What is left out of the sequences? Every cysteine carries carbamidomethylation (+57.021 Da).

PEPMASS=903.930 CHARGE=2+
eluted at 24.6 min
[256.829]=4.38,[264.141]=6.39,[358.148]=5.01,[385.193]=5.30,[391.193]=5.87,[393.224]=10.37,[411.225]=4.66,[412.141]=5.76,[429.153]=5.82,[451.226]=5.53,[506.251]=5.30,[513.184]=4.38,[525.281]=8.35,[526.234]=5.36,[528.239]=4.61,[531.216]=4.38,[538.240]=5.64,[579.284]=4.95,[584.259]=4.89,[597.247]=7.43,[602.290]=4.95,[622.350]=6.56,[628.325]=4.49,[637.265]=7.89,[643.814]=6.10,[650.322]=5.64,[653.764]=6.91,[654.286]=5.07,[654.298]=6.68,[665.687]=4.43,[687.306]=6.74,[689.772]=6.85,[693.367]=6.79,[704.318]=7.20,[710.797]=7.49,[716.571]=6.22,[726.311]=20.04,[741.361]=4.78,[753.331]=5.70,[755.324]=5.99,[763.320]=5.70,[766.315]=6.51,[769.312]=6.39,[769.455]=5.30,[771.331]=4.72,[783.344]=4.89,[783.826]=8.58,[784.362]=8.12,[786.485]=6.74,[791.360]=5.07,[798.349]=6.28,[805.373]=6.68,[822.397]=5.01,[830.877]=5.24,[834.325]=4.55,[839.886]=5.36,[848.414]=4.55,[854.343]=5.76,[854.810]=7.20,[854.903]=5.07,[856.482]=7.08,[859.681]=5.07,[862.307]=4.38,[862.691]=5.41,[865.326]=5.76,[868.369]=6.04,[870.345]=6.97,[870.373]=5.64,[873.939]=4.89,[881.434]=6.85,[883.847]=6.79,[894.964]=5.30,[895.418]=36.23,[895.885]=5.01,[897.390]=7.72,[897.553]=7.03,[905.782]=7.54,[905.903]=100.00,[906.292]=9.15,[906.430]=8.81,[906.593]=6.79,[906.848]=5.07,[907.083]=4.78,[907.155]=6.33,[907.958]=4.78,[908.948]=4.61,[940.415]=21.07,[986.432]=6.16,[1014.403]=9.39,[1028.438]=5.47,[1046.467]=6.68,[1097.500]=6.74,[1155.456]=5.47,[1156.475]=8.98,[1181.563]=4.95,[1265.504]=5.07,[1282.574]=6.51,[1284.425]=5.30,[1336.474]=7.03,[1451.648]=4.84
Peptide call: KPAPMPAEPFDNTTYK
Probability correct: 90%
Close rivals: n/a
Formula: C82H123N19O25S
Bond coverage: 9 of 15
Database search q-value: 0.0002
Neutral mass: 1805.845 Da
Labelled peaks: y3 at 411.225 | b9-H2O++ at 451.226 | b5 at 525.281 | y10-H2O++ at 584.259 | b6 at 622.350 | b7 at 693.367 | y14++ at 791.360 | b8-NH3 at 805.373 | b8 at 822.397 | b15++ at 830.877 | y15++ at 839.886 | prec-NH3++ at 895.418 | y9-NH3 at 1097.500 | b11 at 1181.563 | y11 at 1282.574

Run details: Sample details: organism: Macaca fascicularis; material: sperm. Proteolysis: trypsin. Data acquired on timsTOF Pro.